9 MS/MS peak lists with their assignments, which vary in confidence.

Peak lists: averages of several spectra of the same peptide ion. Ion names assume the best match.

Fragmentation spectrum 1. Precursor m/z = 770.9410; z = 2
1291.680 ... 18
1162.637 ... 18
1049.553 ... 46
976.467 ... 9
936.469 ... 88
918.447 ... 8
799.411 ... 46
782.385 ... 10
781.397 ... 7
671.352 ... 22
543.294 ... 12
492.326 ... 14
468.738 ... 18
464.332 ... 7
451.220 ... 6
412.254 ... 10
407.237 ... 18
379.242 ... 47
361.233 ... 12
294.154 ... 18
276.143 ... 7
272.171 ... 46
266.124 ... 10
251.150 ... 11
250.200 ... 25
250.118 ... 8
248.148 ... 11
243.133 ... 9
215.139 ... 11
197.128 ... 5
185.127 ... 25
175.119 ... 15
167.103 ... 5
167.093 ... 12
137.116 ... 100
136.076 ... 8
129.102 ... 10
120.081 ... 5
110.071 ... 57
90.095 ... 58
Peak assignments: {"imm. H": 110.071, "y1": 185.127, "EI-CO internal": 215.139, "EI internal": 243.133, "b2": 250.200, "IH internal": 251.150, "HQ internal": 266.124, "b3-H2O": 361.233, "b3": 379.242, "y4": 412.254, "a4": 464.332, "y8^2": 468.738, "b4": 492.326, "y5": 543.294, "y6": 671.352, "y7-NH3": 782.385, "y7": 799.411, "y8": 936.469, "y9": 1049.553, "y10": 1162.637, "y11": 1291.680}
Best hit: LK[Label:13C(6)15N(2)]EIIHQQMGGLR[Label:13C(6)15N(4)]
Chance of being right: 99%
Elemental formula: C54[13C]12H115N15[15N]6O18S | Residues whose order the peaks leave open: L1-K2, G10-L12

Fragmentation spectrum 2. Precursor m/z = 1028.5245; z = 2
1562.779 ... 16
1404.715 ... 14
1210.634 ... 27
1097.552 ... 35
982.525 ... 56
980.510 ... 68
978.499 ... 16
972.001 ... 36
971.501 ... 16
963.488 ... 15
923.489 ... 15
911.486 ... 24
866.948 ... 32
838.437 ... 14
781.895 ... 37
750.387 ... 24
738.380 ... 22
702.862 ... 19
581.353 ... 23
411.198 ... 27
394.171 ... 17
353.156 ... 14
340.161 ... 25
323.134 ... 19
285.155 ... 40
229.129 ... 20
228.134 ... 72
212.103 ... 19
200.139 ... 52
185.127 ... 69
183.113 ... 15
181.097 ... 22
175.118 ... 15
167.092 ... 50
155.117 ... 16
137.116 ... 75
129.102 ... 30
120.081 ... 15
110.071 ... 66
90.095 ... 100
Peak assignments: {"imm. H": 110.071, "a2": 200.139, "b2": 228.134, "b3": 285.155, "SAH[Carbamidomethyl] internal": 353.156, "b14-H2O^2": 738.380, "b7": 750.387, "y17^2": 971.501, "y17^2+i": 972.001, "b9": 978.499}
Best hit: NIGISAH[Carbamidomethyl]IDAGK[Carbamidomethyl]TTTTER[Carbamidomethyl]
Chance of being right: 70%
Other contenders: NIGISAH[Carbamidomethyl]IDAGKTTTTE[Carbamidomethyl]R[Carbamidomethyl], probability 15%

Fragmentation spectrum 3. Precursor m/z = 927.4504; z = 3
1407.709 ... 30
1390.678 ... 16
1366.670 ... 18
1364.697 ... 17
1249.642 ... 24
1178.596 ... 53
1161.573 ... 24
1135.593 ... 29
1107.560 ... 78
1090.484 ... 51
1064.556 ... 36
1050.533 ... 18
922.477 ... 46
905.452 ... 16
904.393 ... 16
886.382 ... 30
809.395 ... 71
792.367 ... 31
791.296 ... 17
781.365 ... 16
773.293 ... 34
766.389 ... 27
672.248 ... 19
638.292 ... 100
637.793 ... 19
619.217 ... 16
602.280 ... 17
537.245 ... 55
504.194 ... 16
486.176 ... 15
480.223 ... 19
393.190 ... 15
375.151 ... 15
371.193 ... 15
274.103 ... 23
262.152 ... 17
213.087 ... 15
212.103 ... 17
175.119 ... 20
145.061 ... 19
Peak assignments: {"b2": 145.061, "y1": 175.119, "y2": 262.152, "b3": 274.103, "ADLA internal": 371.193, "b4": 375.151, "y3": 393.190, "y4": 480.223, "b5": 504.194, "y5": 537.245, "b6": 619.217, "y6": 638.292, "b7-H2O": 672.248, "b8-H2O": 773.293, "y7-NH3": 792.367, "y7": 809.395, "b9-H2O": 886.382, "b9": 904.393, "y8-NH3": 905.452, "y8": 922.477, "y9": 1050.533, "y10": 1107.560, "y11-NH3": 1161.573, "y11": 1178.596, "y12": 1249.642, "y14-NH3": 1390.678, "y14": 1407.709}
Best hit: SGETEDATIADLAVGTAAGQIK[Carbamyl]TGSMSR
Chance of being right: 99%
Elemental formula: C112H190N34O46S | Residues whose order the peaks leave open: S1-G2, A7-I9, A10-V14, G15-T16

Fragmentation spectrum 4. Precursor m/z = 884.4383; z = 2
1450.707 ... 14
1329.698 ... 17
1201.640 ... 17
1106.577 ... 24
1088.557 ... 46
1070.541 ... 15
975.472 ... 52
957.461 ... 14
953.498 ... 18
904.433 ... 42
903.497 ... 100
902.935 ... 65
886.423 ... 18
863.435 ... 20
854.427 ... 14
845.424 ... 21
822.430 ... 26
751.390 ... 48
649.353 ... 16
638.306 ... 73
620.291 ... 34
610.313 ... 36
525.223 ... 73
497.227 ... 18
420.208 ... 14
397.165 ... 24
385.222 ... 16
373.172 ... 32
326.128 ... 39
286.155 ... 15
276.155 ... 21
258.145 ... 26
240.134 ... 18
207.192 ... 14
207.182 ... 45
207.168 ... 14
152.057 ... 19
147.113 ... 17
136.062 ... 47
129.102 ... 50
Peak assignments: {"y1-H2O": 129.102, "y1": 147.113, "y2-H2O": 258.145, "y2": 276.155, "y3-H2O": 373.172, "y6": 620.291, "y9-H2O": 886.423, "y9": 904.433, "y10-H2O": 957.461, "y10": 975.472, "y11-H2O": 1070.541, "y11": 1088.557, "y12": 1201.640, "y14": 1329.698}
Best hit: MGH[Acetyl]AGAIIAGGK[Acetyl]GTADEK
Chance of being right: 90%
Elemental formula: C74H122N22O26S | Residues whose order the peaks leave open: M1-A4, G5-A6, G10-K12, G13-D16

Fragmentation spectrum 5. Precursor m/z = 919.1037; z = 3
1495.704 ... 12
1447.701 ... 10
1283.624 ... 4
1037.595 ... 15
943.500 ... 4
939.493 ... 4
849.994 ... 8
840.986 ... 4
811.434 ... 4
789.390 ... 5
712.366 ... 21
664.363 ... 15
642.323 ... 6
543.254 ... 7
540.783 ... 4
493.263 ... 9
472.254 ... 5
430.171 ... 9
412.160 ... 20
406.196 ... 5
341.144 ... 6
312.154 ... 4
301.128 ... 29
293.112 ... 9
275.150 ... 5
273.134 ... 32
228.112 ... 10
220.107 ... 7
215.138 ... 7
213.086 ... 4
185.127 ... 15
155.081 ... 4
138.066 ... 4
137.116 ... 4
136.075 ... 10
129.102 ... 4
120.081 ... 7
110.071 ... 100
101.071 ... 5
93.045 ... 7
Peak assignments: {"imm. Q": 101.071, "imm. H": 110.071, "imm. F": 120.081, "imm. Y": 136.075, "PG internal": 155.081, "PD internal": 213.086, "a2": 273.134, "YE internal": 293.112, "b2": 301.128, "PDQ internal": 341.144, "YEI internal": 406.196, "b3-H2O": 412.160, "b3": 430.171, "b4": 543.254, "b5": 642.323, "b6": 789.390}
Best hit: HYEIVFM[Carbamidomethyl]VHPDQSEQVPGMIER[Carbamidomethyl]
Chance of being right: 25%
Other contenders: HYEIVFMVHPDQSEQVPGM[Carbamidomethyl]IER[Carbamidomethyl], probability 20%; HYEIVFMVH[Carbamidomethyl]PDQSEQVPGMIER[Carbamidomethyl], probability 10%

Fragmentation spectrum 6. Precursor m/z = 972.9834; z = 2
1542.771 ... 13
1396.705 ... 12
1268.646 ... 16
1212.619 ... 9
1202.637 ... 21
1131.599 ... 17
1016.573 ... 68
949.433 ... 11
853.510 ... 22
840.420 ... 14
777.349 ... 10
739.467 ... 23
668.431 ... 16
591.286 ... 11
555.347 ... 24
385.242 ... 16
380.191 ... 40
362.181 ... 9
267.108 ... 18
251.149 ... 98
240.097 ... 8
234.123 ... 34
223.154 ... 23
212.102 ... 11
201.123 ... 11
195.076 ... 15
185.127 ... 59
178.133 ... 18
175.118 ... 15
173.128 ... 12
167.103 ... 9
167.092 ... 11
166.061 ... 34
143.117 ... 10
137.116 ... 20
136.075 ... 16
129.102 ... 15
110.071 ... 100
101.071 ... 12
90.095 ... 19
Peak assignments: {"imm. Q": 101.071, "imm. H": 110.071, "imm. Y": 136.075, "a2": 223.154, "b2": 251.149, "b3-H2O": 362.181, "b3": 380.191, "LGIT internal": 385.242}
Best hit: LHEQM[Carbamidomethyl]ADYNALGITVR[Carbamidomethyl]
Chance of being right: 55%

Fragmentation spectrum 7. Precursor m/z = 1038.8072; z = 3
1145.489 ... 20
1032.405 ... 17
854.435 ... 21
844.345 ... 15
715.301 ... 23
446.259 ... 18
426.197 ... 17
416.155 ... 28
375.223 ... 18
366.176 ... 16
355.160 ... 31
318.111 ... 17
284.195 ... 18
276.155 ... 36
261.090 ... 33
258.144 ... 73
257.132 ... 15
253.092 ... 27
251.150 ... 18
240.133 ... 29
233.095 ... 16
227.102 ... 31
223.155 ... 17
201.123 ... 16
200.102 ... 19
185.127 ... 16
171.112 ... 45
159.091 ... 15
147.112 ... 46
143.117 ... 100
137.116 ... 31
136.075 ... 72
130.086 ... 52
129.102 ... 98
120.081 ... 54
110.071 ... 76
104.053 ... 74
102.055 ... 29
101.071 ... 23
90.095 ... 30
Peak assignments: {"imm. Q": 101.071, "imm. E": 102.055, "imm. M": 104.053, "imm. H": 110.071, "imm. F": 120.081, "y1-H2O": 129.102, "y1-NH3": 130.086, "imm. Y": 136.075, "a2": 143.117, "y1": 147.112, "b2": 171.112, "QA internal": 200.102, "SI internal": 201.123, "HL-CO internal": 223.155, "PE internal": 227.102, "ME-CO internal": 233.095, "HL internal": 251.150, "DH internal": 253.092, "y2-H2O": 258.144, "ME internal": 261.090, "y2": 276.155, "MEG internal": 318.111, "PEQ internal": 355.160, "DHL internal": 366.176, "y3": 375.223, "YDH internal": 416.155, "PEQA internal": 426.197, "y4": 446.259, "b9": 1032.405, "b10": 1145.489}
Best hit: GIMEGEYDHLPEQAFYM[Carbamyl]VGSIEEAVEK
Chance of being right: 90%
Elemental formula: C137H204N32O47S2 | Residues whose order the peaks leave open: G1-I2, M3-H9, P11-E23

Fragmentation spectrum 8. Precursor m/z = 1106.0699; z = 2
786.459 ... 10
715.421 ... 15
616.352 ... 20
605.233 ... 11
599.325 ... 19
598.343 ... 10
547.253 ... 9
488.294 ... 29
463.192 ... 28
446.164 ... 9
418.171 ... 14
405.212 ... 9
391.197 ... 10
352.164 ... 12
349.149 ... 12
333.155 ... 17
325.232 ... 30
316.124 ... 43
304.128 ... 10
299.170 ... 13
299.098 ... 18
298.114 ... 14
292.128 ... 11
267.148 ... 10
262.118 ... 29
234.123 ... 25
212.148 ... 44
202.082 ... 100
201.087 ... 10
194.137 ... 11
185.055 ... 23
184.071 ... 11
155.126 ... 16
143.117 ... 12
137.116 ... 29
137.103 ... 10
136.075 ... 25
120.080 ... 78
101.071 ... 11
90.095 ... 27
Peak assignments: {"imm. Q": 101.071, "imm. F": 120.080, "imm. Y": 136.075, "y1-H2O": 137.116, "y1": 155.126, "b2-H2O": 184.071, "b2-NH3": 185.055, "y2-H2O": 194.137, "b2": 202.082, "y2": 212.148, "NF-CO internal": 234.123, "NF internal": 262.118, "QY internal": 292.128, "b3-H2O": 298.114, "b3-NH3": 299.098, "AVQ internal": 299.170, "b3": 316.124, "y3": 325.232, "NFA internal": 333.155, "SNF internal": 349.149, "FFG internal": 352.164, "VQY internal": 391.197, "QYL internal": 405.212, "b4-NH3": 446.164, "b4": 463.192, "y4": 488.294, "y5-NH3": 599.325, "y5": 616.352, "y6": 715.421, "y7": 786.459}
Best hit: NSNFFGLVDGLNFAVQYLGK[Label:13C(6)15N(2)]
Chance of being right: 99%
Elemental formula: C97[13C]6H151N23[15N]2O29 | Residues whose order the peaks leave open: N1-S2, F5-F13

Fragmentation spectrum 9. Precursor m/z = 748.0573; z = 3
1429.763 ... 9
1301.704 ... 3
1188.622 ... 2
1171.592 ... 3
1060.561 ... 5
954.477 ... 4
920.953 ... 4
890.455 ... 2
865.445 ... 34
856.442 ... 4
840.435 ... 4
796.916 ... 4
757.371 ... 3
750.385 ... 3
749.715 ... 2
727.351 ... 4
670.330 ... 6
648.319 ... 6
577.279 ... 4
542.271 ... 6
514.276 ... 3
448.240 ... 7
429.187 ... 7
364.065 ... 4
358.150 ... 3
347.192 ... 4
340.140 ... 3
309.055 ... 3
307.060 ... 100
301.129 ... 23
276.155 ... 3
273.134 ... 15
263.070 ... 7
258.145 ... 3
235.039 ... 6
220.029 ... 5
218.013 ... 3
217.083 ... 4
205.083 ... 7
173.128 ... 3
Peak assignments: {"y2-H2O": 258.145, "y2": 276.155, "y3": 347.192, "HYG internal": 358.150, "HYGA internal": 429.187, "y4": 448.240, "y5": 577.279, "y6": 648.319, "y15^2": 796.916, "y16-H2O^2": 856.442, "y16^2": 865.445, "y8": 890.455, "y10": 1060.561, "y11-NH3": 1171.592, "y11": 1188.622, "y12": 1301.704, "y14": 1429.763}
Best hit: LNERHYGALQGLNKAETAEK
Chance of being right: 99%
Elemental formula: C96H156N30O32 | Residues whose order the peaks leave open: L1-R4, G7-A8, G11-L12, N13-K14, E19-K20

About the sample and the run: In terms of species, the sample is from Escherichia coli. MS/MS fragmentation: HCD.